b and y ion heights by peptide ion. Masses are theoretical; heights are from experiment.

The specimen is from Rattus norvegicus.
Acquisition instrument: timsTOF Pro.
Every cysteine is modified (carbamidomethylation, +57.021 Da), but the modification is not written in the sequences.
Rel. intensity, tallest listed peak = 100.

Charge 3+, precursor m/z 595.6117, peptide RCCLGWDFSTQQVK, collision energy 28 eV
317.139 40.31 b2
417.181 50.24 b6^2
477.170 4.71 b3
502.298 47.63 y4
548.229 41.36 b8^2
590.254 55.52 b4
603.346 21.98 y5
647.275 100.00 b5
690.378 51.86 y6
833.355 79.05 b6
837.446 26.17 y7
948.381 15.19 b7
952.473 35.08 y8
1138.553 5.76 y9

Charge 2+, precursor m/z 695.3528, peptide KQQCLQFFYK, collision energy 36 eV
310.176 100.00 y2
385.219 27.56 b3
457.245 30.71 y3
604.313 48.02 y4
732.372 86.62 y5
786.393 48.83 b6
845.456 62.99 y6
933.461 46.46 b7
1005.486 19.69 y7
1080.530 32.28 b8
1133.545 25.98 y8
1261.603 37.79 y9

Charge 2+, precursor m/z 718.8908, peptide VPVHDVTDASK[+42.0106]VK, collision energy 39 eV
246.181 53.03 y2
416.287 90.38 y3
433.256 56.64 b4
503.319 73.49 y4
574.356 98.78 y5
689.383 67.48 y6
790.430 96.39 y7
863.426 53.03 b8
889.499 100.00 y8
934.463 98.78 b9
1004.526 71.09 y9
1141.585 22.89 y10
1191.600 12.05 b11
1240.653 45.78 y11

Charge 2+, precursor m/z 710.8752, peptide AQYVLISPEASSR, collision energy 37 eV
349.183 67.19 y3
363.166 43.51 b3
462.235 77.10 b4
549.263 14.50 y5
575.319 54.20 b5
646.315 72.51 y6
688.403 39.70 b6
733.348 92.38 y7
846.432 51.12 y8
959.516 100.00 y9
1058.584 35.11 y10
1221.647 45.80 y11

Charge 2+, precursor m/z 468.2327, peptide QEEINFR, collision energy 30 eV
322.187 53.71 y2
387.151 38.89 b3
436.230 100.00 y3
549.314 44.90 y4
678.357 58.79 y5
761.346 15.73 b6
807.400 26.86 y6

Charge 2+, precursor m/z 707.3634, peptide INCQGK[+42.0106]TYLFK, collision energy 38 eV
294.181 20.00 y2
388.165 83.50 b3
407.265 59.13 y3
516.224 100.00 b4
570.329 76.51 y4
671.376 69.58 y5
743.350 27.83 b6
841.482 67.82 y6
844.398 60.01 b7
898.503 65.23 y7
1007.461 50.44 b8
1026.562 46.09 y8
1186.593 7.82 y9
1300.635 46.95 y10

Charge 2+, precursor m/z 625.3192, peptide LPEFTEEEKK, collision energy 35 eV
211.144 64.75 b2
275.208 41.92 y2
340.187 37.77 b3
404.250 10.38 y3
487.255 31.13 b4
533.293 29.05 y4
588.303 22.83 b5
662.336 22.41 y5
717.345 19.51 b6
763.383 100.00 y6
846.388 19.92 b7
910.452 97.95 y7
975.431 9.55 b8
1039.494 98.34 y8
1103.526 4.57 b9
1136.547 38.60 y9

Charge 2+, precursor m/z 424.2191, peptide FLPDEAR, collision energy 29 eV
246.156 12.81 y2
261.160 4.98 b2
375.199 20.97 y3
490.226 27.29 y4
587.278 100.00 y5
700.362 10.13 y6

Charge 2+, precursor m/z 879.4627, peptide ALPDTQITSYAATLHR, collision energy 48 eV
312.178 100.00 y2
397.208 96.92 b4
526.310 96.92 y4
597.347 98.44 y5
668.384 96.92 y6
739.398 16.92 b7
918.479 50.78 y8
1019.527 38.45 y9
1132.611 33.84 y10
1361.717 56.93 y12

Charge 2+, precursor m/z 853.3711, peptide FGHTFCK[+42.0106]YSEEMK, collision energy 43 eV
278.153 56.74 y2
342.156 63.82 b3
407.196 100.00 y3
443.204 51.07 b4
536.238 52.49 y4
590.272 50.34 b5
623.271 60.99 y5
750.303 12.77 b6
786.334 92.19 y6
920.408 50.34 b7
956.439 46.80 y7
1083.472 38.31 b8
1116.470 34.74 y8
1170.504 13.48 b9
1263.538 38.31 y9
1364.586 39.01 y10
1428.589 26.95 b11

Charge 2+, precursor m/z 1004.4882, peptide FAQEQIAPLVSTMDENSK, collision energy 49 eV
347.171 63.72 b3
348.188 81.30 y3
476.214 73.63 b4
604.273 71.44 b5
717.357 63.72 b6
723.298 67.04 y6
788.394 95.61 b7
824.345 58.25 y7
911.378 49.44 y8
998.531 21.97 b9
1010.446 35.16 y9
1097.599 50.54 b10
1220.583 61.52 y11
1291.620 100.00 y12
1404.704 60.45 y13

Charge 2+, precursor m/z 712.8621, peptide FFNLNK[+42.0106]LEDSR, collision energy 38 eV
262.151 63.04 y2
295.144 14.78 b2
377.178 28.17 y3
409.187 30.98 b3
506.221 33.45 y4
522.271 17.25 b4
619.305 100.00 y5
636.314 21.13 b5
789.410 27.47 y6
806.420 22.53 b6
903.453 76.42 y7
919.504 23.60 b7
1016.537 14.78 y8
1130.580 21.13 y9
1277.648 3.52 y10

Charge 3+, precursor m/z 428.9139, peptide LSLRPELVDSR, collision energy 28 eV
262.151 67.43 y2
377.178 43.19 y3
470.309 53.03 b4
476.246 61.38 y4
542.809 100.00 y9^2
586.325 78.81 y10^2
589.330 89.40 y5
696.404 39.40 b6
718.373 37.11 y6
815.426 72.71 y7
1023.583 46.97 b9